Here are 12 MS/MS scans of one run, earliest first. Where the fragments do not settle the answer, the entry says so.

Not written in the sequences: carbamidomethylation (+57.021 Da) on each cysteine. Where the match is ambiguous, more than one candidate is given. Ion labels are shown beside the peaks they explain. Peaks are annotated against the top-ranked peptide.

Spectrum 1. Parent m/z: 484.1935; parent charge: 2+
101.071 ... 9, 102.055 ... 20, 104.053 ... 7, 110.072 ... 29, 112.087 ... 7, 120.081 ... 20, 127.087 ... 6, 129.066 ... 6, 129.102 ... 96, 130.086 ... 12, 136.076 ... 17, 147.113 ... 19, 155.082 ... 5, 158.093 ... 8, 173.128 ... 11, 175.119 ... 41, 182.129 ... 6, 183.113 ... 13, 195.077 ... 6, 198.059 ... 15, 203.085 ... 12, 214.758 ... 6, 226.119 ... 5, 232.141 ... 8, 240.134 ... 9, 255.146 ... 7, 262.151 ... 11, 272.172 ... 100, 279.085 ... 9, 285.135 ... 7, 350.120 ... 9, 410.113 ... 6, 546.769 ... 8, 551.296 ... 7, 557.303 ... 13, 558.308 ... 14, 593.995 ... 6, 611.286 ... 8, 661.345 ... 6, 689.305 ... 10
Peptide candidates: unassigned

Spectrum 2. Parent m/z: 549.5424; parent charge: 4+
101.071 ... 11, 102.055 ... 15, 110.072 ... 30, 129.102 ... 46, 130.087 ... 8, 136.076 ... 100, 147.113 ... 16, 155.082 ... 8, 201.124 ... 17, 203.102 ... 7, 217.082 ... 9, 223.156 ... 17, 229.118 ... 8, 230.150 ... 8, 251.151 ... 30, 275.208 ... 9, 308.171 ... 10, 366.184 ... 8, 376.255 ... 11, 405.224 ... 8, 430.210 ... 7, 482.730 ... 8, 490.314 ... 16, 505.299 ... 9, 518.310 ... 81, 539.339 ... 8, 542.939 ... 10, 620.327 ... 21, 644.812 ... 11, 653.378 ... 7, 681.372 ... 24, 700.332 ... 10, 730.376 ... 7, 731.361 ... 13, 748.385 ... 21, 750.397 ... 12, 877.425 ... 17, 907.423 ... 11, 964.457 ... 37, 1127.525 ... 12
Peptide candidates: unknown

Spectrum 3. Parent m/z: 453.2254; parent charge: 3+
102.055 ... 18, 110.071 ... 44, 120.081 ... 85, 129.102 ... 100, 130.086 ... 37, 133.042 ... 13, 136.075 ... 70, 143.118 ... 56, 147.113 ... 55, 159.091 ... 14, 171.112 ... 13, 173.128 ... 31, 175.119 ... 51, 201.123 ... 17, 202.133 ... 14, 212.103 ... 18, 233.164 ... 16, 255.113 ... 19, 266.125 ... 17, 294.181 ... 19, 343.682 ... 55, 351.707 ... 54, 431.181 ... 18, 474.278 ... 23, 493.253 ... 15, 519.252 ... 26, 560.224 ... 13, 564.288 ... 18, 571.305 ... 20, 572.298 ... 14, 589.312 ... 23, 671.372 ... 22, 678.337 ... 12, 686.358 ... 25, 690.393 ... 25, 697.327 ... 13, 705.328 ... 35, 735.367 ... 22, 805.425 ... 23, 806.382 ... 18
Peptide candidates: unidentified

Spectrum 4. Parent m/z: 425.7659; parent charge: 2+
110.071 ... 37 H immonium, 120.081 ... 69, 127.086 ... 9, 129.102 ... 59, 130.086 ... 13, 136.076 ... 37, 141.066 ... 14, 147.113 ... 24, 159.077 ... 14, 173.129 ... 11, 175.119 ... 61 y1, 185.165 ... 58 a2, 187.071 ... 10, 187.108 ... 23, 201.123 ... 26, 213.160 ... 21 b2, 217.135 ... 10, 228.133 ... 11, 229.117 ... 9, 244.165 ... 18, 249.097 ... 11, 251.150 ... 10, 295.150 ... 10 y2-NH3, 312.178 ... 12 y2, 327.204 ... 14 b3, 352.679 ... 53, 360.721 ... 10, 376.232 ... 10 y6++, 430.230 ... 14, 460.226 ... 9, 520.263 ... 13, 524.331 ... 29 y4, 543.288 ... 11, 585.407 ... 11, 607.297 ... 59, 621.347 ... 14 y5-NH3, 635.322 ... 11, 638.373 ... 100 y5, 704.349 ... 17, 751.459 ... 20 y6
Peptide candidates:
1) VLNVLHR, probability 0.80
2) another sequence or form, probability 0.20

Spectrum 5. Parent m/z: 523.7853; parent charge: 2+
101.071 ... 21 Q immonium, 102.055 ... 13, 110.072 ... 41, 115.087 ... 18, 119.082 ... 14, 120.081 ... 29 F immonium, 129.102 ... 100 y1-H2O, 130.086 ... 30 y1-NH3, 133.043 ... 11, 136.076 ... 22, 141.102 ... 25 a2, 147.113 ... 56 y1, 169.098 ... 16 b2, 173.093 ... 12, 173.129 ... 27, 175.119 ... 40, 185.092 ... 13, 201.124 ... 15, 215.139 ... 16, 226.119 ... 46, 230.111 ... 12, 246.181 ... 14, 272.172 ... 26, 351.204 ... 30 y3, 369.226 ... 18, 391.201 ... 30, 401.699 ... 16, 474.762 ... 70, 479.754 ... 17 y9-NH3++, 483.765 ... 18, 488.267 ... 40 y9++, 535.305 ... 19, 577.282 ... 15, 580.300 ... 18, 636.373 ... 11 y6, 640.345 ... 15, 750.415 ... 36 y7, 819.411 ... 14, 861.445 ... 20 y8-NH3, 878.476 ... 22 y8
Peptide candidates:
1) APQNTAIGFK, probability 0.95
Elemental formula: C47H75N13O14 | Monoisotopic mass: 1045.5556 Da | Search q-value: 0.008

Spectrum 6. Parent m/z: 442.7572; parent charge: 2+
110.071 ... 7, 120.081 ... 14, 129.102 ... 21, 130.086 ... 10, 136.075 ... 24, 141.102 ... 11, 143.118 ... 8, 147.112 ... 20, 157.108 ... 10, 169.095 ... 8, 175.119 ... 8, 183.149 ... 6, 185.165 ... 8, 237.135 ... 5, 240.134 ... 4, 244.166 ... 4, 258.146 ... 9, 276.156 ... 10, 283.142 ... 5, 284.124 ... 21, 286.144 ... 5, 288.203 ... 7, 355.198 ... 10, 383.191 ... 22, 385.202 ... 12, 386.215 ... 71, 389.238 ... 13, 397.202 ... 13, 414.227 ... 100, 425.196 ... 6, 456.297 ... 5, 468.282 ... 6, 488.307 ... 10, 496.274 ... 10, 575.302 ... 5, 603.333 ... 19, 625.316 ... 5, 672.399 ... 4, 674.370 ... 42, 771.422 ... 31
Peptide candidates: no confident match

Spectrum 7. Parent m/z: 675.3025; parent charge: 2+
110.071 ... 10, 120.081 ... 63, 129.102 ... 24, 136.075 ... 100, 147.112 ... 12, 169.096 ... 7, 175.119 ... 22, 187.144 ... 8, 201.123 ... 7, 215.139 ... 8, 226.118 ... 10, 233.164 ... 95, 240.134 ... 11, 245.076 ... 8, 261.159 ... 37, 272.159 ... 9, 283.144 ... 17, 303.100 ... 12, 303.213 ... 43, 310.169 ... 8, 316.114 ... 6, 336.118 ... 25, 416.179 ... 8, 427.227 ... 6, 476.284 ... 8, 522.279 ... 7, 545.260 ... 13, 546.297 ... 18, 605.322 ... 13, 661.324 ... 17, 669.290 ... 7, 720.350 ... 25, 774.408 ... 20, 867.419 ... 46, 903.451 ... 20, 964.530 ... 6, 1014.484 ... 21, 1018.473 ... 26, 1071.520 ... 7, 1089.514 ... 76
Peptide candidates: unassigned
Some peaks fit a peptide that may have been co-isolated: FIADELDQDKR [z=2] - y1 175.12, b2 261.16, y2 303.21, y4 546.30, y5 661.32, y6 774.41, y7 903.45, y8 1018.47, y9 1089.51

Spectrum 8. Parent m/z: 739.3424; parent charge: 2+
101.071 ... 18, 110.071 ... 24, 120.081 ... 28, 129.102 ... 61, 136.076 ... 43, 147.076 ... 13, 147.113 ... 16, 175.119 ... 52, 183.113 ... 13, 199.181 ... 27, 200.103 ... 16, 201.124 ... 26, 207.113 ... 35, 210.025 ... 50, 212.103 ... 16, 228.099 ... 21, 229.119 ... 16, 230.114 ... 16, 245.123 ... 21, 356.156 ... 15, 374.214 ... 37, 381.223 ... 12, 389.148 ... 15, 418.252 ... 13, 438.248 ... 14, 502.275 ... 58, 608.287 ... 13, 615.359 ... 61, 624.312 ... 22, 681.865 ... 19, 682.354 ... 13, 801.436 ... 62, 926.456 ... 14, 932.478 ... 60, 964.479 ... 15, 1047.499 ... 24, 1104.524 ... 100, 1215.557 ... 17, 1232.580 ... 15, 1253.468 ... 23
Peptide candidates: no confident match

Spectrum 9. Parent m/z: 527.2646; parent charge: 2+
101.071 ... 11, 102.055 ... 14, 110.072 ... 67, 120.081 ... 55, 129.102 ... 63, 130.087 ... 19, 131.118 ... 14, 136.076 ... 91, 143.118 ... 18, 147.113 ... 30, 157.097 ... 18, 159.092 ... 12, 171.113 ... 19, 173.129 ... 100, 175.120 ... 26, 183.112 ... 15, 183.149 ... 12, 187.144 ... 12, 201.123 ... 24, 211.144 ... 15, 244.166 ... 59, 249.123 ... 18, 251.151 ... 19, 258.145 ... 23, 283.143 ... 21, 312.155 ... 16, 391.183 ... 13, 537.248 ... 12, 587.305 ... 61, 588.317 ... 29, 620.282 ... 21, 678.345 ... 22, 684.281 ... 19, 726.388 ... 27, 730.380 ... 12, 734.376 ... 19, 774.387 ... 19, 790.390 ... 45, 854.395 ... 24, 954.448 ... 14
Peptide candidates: none found

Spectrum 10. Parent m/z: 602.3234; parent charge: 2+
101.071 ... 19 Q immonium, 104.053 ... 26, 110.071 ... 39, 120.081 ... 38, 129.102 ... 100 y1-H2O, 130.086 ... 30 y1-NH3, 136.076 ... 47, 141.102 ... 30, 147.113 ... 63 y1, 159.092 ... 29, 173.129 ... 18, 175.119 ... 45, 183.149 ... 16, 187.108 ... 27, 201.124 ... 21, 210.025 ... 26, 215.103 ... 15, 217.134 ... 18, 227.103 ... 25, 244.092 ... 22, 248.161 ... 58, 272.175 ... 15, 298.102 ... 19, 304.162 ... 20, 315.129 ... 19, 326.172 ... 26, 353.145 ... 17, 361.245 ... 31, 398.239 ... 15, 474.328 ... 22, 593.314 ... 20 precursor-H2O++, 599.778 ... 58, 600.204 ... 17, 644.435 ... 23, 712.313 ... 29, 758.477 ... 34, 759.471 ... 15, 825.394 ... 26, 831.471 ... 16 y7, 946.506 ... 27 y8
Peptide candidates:
1) GSIDCAIQVIK, probability 0.85
2) another sequence or form, probability 0.15
Elemental formula: C51H90N14O17S | Monoisotopic mass: 1202.6329 Da | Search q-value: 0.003

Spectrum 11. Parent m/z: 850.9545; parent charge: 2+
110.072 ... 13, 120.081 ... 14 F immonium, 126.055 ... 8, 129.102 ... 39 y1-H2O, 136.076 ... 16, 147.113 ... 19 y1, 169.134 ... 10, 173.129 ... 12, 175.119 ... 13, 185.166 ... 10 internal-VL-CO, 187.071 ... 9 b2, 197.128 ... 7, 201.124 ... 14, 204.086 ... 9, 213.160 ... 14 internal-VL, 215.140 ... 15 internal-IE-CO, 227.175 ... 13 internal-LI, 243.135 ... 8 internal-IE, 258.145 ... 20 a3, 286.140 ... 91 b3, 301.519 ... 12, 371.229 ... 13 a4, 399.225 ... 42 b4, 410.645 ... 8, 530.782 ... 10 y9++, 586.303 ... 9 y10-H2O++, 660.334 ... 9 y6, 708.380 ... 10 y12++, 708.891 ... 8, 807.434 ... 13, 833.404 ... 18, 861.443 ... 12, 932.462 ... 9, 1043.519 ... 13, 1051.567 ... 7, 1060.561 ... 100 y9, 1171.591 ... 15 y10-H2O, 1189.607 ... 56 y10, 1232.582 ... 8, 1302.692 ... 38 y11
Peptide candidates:
1) ADVLIEPFRPGVMEK, probability 0.99
Elemental formula: C77H125N19O22S | Monoisotopic mass: 1699.8967 Da | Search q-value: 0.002

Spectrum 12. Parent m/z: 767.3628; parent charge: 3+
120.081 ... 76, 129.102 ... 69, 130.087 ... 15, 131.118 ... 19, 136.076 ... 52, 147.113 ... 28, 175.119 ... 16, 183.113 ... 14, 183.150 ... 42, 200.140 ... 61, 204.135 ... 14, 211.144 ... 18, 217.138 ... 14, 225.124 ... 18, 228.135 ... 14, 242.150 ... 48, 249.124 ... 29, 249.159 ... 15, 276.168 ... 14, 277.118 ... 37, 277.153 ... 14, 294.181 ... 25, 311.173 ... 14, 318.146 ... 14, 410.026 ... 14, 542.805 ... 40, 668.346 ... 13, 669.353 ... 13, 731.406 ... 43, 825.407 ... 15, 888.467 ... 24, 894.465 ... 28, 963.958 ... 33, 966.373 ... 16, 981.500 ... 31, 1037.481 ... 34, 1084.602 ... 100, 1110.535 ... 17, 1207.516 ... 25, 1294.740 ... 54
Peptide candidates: unknown

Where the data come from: Origin (species): Dreissena rostriformis bugensis. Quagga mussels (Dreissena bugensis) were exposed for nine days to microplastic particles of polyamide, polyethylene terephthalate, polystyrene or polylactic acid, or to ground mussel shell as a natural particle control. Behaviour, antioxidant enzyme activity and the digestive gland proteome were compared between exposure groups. Digestive gland lysed in urea/thiourea/CHAPS buffer, sonicated, reduced, alkylated and trypsin-digested in solution; nano-LC on PepMap C18 (50 cm) with 170 min gradient; Q Exactive HF-X data-dependent acquisition, top 15. Sample conditions: material: digestive gland. Protein cleavage by trypsin. MS instrument: Q Exactive HF-X.